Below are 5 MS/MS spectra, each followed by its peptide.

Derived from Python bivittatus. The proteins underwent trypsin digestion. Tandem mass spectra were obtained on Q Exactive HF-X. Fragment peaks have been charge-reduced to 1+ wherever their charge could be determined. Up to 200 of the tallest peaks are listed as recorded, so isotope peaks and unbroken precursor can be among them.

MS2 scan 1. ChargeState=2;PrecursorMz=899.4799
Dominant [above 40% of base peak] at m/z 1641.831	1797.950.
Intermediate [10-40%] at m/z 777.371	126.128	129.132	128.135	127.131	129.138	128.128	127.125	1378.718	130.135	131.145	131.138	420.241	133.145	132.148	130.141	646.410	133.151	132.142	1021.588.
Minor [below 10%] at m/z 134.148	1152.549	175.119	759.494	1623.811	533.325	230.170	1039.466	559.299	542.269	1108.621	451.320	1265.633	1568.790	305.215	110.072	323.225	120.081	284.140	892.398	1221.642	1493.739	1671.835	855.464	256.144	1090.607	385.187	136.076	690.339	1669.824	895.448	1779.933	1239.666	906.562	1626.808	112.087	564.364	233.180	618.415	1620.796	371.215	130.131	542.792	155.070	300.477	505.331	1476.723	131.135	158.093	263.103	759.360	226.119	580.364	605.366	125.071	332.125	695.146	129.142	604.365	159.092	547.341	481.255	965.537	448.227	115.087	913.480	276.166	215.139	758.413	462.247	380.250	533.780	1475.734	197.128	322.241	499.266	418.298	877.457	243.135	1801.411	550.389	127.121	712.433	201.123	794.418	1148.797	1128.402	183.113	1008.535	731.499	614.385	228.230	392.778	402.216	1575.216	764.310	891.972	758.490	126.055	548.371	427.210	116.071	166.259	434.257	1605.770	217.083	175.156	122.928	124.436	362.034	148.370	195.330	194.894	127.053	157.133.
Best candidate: [TMTpro]-DLLLFDSMPWTR
Probability: 0.99
Peak annotations: y1 (175.119), y2 (276.166), y3 (462.247), y4 (559.299), y5 (690.339), y6 (777.371), y7 (892.398), y8 (1039.466), y9 (1152.549), y10 (1265.633), y11 (1378.718), b1 (420.241), b2 (533.325), b3 (646.410), b4 (759.494), b5 (906.562), b6 (1021.588), b7 (1108.621), b8 (1239.666), y1-NH3 (158.093), y4-NH3 (542.269), y6-H2O (759.360), b7-H2O (1090.607), b8-H2O (1221.642), a2 (505.331), a3 (618.415), a4 (731.499), precursor (1797.950), internal PW-CO (256.144), internal FD (263.103), internal PW (284.140), internal PWT (385.187), immonium R-NH3 (112.087), immonium F (120.081), immonium W (159.092), whole tag (305.215), reporter ion (126.128), reporter ion (127.121), reporter ion (127.125), reporter ion (127.131), reporter ion (128.128), reporter ion (128.135), reporter ion (129.132), reporter ion (129.138), reporter ion (129.142), reporter ion (130.131), reporter ion (130.135), reporter ion (130.141), reporter ion (131.135), reporter ion (131.138), reporter ion (131.145), reporter ion (132.142), reporter ion (132.148), reporter ion (133.145), reporter ion (133.151), reporter ion (134.148)

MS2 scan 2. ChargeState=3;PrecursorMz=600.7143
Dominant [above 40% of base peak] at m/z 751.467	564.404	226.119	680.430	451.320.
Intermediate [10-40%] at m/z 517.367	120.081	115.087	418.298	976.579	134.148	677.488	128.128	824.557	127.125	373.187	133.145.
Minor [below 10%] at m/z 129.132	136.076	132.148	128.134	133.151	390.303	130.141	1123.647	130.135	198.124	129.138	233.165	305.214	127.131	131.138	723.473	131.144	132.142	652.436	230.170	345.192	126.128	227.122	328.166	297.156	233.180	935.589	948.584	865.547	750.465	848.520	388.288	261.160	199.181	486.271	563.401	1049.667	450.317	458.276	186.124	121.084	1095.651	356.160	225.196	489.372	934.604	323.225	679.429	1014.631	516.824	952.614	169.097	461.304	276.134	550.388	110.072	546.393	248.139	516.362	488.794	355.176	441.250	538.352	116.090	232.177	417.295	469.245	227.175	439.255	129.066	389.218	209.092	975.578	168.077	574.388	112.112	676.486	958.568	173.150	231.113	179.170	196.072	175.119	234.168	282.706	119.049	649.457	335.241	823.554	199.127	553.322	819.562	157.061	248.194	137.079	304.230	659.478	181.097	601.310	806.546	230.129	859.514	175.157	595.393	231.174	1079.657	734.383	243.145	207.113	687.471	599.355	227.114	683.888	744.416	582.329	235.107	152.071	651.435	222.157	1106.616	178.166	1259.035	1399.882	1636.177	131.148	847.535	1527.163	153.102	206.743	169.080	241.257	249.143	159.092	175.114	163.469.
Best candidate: [TMTpro]-IVYAPQFILK[TMTpro]
Probability: 0.99
Peak annotations: y1 (451.320), y2 (564.404), y2++ (282.706), y3 (677.488), y4 (824.557), y5 (952.614), y6 (1049.667), b1 (418.298), b2 (517.367), b3 (680.430), b4 (751.467), b5 (848.520), b6 (976.579), b7 (1123.647), y2-H2O (546.393), y3-H2O (659.478), y4-H2O (806.546), y5-NH3 (935.589), y6-NH3++ (516.824), b6-H2O (958.568), b7-NH3 (1106.616), a1 (390.303), a2 (489.372), a3 (652.436), a4 (723.473), a6 (948.584), a7 (1095.651), internal AP (169.097), internal PQ-CO (198.124), internal IL-CO (199.181), internal YA-CO (207.113), internal PQ (226.119), internal IL (227.175), internal FI-CO (233.165), internal YA (235.107), internal QF-CO (248.139), internal FI (261.160), internal QF (276.134), internal APQ (297.156), internal PQF (373.187), internal QFI (389.218), internal PQFI (486.271), internal PQFIL (599.355), immonium F (120.081), immonium Y (136.076), whole tag (305.214), reporter ion (126.128), reporter ion (127.125), reporter ion (127.131), reporter ion (128.128), reporter ion (128.134), reporter ion (129.132), reporter ion (129.138), reporter ion (130.135), reporter ion (130.141), reporter ion (131.138), reporter ion (131.144), reporter ion (131.148), reporter ion (132.142), reporter ion (132.148), reporter ion (133.145), reporter ion (133.151), reporter ion (134.148), immonium F 13C (121.084), immonium Y 13C (137.079), internal PQ-CO 13C (199.127), internal PQ 13C (227.122), internal FI-CO 13C (234.168), internal QF-CO 13C (249.143)

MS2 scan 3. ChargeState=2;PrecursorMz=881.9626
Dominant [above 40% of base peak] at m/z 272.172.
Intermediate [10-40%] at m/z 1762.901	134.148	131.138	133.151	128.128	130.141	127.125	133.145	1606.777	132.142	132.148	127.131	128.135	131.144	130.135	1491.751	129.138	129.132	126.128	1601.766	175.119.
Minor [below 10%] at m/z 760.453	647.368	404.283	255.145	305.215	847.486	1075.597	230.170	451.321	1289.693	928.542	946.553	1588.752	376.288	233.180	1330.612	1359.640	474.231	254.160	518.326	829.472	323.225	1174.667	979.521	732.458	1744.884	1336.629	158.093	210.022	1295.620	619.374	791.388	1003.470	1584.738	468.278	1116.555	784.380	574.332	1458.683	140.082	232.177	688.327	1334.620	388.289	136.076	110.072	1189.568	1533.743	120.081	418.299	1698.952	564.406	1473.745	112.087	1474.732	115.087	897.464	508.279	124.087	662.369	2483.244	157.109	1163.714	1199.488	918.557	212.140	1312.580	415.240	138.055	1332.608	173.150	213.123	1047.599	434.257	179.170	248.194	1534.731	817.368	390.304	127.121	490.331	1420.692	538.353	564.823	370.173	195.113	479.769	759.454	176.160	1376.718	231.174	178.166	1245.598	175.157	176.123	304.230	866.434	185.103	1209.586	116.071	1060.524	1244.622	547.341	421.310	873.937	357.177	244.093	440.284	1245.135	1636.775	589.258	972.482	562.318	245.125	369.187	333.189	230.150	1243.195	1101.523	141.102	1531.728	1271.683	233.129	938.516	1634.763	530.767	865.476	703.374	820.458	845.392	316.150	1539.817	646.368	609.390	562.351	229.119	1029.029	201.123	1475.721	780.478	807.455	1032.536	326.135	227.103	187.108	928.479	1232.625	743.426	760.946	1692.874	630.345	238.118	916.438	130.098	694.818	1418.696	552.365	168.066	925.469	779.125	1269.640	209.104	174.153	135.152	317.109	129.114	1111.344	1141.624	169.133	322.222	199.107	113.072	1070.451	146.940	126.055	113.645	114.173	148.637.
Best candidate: [TMTpro]-VNEISVEVDSDPR
Probability: 0.99
Peak annotations: y1 (175.119), y2 (272.172), y4 (474.231), y5 (589.258), y6 (688.327), y7 (817.368), y8 (916.438), y9 (1003.470), y10 (1116.555), y11 (1245.598), y12 (1359.640), b1 (404.283), b2 (518.326), b3 (647.368), b4 (760.453), b5 (847.486), b6 (946.553), b7 (1075.597), b8 (1174.667), b9 (1289.693), b10 (1376.718), b11 (1491.751), y1-H2O (157.109), y1-NH3 (158.093), y2-H2O (254.160), y2-NH3 (255.145), y3-H2O (369.187), y3-NH3 (370.173), b3-NH3 (630.345), b4-NH3 (743.426), b5-H2O (829.472), b6-H2O (928.542), b9-H2O (1271.683), b11-H2O (1473.745), a1 (376.288), a2 (490.331), a3 (619.374), a4 (732.458), a6 (918.557), a7 (1047.599), internal SV (187.108), internal IS (201.123), internal VE (229.119), internal NE (244.093), internal SVE (316.150), internal NEI (357.177), immonium R-NH3 (112.087), immonium R (129.114), whole tag (305.215), reporter ion (126.128), reporter ion (127.121), reporter ion (127.125), reporter ion (127.131), reporter ion (128.128), reporter ion (128.135), reporter ion (129.132), reporter ion (129.138), reporter ion (130.135), reporter ion (130.141), reporter ion (131.138), reporter ion (131.144), reporter ion (132.142), reporter ion (132.148), reporter ion (133.145), reporter ion (133.151), reporter ion (134.148), reporter ion (135.152), y1 13C (176.123)

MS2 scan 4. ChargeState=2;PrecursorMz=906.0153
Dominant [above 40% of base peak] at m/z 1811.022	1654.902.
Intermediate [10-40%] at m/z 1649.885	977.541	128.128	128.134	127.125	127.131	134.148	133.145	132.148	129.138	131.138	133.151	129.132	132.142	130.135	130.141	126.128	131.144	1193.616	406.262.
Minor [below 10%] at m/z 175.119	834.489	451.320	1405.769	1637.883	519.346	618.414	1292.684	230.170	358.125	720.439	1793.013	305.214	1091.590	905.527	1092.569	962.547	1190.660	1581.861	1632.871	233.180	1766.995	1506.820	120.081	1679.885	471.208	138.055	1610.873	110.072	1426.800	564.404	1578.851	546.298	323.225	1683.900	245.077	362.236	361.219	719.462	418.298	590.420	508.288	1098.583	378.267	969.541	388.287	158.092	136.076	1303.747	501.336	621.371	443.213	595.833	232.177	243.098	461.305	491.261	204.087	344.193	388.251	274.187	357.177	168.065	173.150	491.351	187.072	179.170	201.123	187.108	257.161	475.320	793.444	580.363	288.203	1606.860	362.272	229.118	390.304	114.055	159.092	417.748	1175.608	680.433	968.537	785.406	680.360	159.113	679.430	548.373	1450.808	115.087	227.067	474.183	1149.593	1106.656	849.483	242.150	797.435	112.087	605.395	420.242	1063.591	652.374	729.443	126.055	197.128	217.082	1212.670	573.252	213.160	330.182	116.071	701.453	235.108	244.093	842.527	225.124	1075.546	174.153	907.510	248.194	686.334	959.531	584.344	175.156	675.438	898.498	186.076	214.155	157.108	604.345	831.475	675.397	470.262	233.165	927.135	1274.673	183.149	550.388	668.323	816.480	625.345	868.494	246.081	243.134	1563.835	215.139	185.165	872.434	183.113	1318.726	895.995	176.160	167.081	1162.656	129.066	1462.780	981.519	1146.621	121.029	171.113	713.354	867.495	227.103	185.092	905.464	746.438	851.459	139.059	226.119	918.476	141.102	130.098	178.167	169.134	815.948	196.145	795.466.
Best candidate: [TMTpro]-TLVTDAGEVLFSVR
Probability: 0.99
Peak annotations: y1 (175.119), y2 (274.187), y3 (361.219), y4 (508.288), y5 (621.371), y6 (720.439), y7 (849.483), y9 (977.541), y10 (1092.569), y11 (1193.616), y12 (1292.684), y13 (1405.769), b1 (406.262), b2 (519.346), b3 (618.414), b4 (719.462), b5 (834.489), b7 (962.547), b8 (1091.590), b9 (1190.660), b10 (1303.747), b11 (1450.808), y1-H2O (157.108), y1-NH3 (158.092), y2-NH3 (257.161), y3-NH3 (344.193), y4-NH3 (491.261), y5-NH3 (604.345), y7-H2O (831.475), y9-H2O (959.531), y10-NH3 (1075.546), y11-H2O (1175.608), y12-H2O (1274.673), b2-H2O (501.336), b4-H2O (701.453), b5-H2O (816.480), a1 (378.267), a2 (491.351), a3 (590.420), a8 (1063.591), a9 (1162.656), precursor (1811.022), internal DAG (244.093), internal AGEV (357.177), immonium R-NH3 (112.087), immonium F (120.081), whole tag (305.214), reporter ion (126.128), reporter ion (127.125), reporter ion (127.131), reporter ion (128.128), reporter ion (128.134), reporter ion (129.132), reporter ion (129.138), reporter ion (130.135), reporter ion (130.141), reporter ion (131.138), reporter ion (131.144), reporter ion (132.142), reporter ion (132.148), reporter ion (133.145), reporter ion (133.151), reporter ion (134.148)

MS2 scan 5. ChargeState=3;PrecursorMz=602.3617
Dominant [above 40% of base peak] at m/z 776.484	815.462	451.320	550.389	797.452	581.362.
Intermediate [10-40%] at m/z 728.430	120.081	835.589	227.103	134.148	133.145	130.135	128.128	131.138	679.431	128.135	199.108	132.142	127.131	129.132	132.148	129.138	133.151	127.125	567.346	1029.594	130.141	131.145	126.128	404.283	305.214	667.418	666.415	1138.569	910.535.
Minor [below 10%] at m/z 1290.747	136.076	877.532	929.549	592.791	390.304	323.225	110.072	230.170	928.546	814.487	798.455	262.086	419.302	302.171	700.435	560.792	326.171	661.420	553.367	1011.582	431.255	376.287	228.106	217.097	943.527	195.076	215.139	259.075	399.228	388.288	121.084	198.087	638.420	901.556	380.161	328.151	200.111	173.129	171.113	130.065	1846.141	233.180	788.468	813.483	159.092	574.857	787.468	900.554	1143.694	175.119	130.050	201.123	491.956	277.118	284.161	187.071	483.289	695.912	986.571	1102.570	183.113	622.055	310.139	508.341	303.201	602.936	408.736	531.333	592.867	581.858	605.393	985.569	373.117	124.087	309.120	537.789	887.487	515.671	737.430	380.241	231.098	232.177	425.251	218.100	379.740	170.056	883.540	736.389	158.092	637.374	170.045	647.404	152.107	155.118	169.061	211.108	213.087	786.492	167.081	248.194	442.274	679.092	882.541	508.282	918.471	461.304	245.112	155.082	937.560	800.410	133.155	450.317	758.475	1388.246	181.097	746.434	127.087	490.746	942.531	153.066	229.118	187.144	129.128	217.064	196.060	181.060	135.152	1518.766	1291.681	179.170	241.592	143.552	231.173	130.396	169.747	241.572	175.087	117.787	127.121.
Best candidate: [TMTpro]-LYFSITPEVK[TMTpro]
Probability: 0.99
Peak annotations: y1 (451.320), y2 (550.389), y3 (679.431), y4 (776.484), y5 (877.532), b2 (581.362), b3 (728.430), b4 (815.462), b5 (928.546), b6 (1029.594), y3-H2O (661.420), y4-H2O (758.475), y4-H2O++ (379.740), b4-H2O (797.452), b5-H2O (910.535), b6-H2O (1011.582), a1 (390.304), a2 (553.367), a3 (700.435), a4 (787.468), a5 (900.554), internal TP-CO (171.113), internal SI-CO (173.129), internal TP-H2O (181.097), internal SI-H2O (183.113), internal IT-CO (187.144), internal TP (199.108), internal SI (201.123), internal EV-H2O (211.108), internal IT (215.139), internal PE (227.103), internal EV (229.118), internal SIT-H2O (284.161), internal SIT (302.171), internal TPE-H2O (310.139), internal PEV (326.171), internal TPE (328.151), immonium F (120.081), immonium Y (136.076), whole tag (305.214), reporter ion (126.128), reporter ion (127.121), reporter ion (127.125), reporter ion (127.131), reporter ion (128.128), reporter ion (128.135), reporter ion (129.128), reporter ion (129.132), reporter ion (129.138), reporter ion (130.135), reporter ion (130.141), reporter ion (131.138), reporter ion (131.145), reporter ion (132.142), reporter ion (132.148), reporter ion (133.145), reporter ion (133.151), reporter ion (133.155), reporter ion (134.148), reporter ion (135.152), immonium F 13C (121.084), internal TP 13C (200.111), internal PE 13C (228.106), b4-H2O 13C (798.455)